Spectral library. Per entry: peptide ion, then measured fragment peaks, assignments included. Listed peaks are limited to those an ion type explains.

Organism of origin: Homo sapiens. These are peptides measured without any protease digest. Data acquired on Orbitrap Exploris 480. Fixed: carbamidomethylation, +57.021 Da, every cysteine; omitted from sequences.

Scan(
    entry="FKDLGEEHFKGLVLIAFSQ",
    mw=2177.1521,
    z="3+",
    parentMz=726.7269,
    peaks={101.071: (9.8, "Q immonium"), 102.055: (9.9, "E immonium"), 110.072: (19.3, "H immonium"), 120.081: (51.0, "F immonium"), 130.050: (33.5, "y_1-NH3"), 147.077: (88.2, "y_1"), 185.165: (5.6, "int(LV-CO)"), 191.118: (3.6, "int(AF-CO)"), 213.160: (4.8, "int(LV)"), 216.099: (9.8, "y_2-H2O"), 217.082: (19.7, "y_2-NH3"), 219.113: (3.8, "int(AF)"), 234.109: (100.0, "y_2"), 276.172: (11.9, "b_2"), 306.146: (3.6, "int(AFS)"), 363.167: (6.1, "y_3-H2O"), 381.178: (14.3, "y_3"), 391.201: (6.5, "b_3"), 434.203: (4.1, "y_4-H2O"), 452.216: (6.7, "y_4"), 678.378: (5.3, "y_6"), 701.362: (6.9, "b_12++"), 720.725: (6.2, "p-H2O+++"), 750.900: (16.2, "b_13++"), 807.441: (37.7, "b_14++"), 819.394: (4.2, "b_7"), 863.983: (29.8, "b_15++"), 899.504: (50.6, "b_16++"), 943.006: (4.3, "y_17-H2O++"), 951.997: (4.1, "y_17++"), 956.455: (6.8, "b_8"), 973.039: (30.5, "b_17++"), 1007.552: (4.5, "b_18-H2O++"), 1016.554: (13.7, "b_18++"), 1103.521: (5.8, "b_9")}
)
Estimated confidence: secure, 99%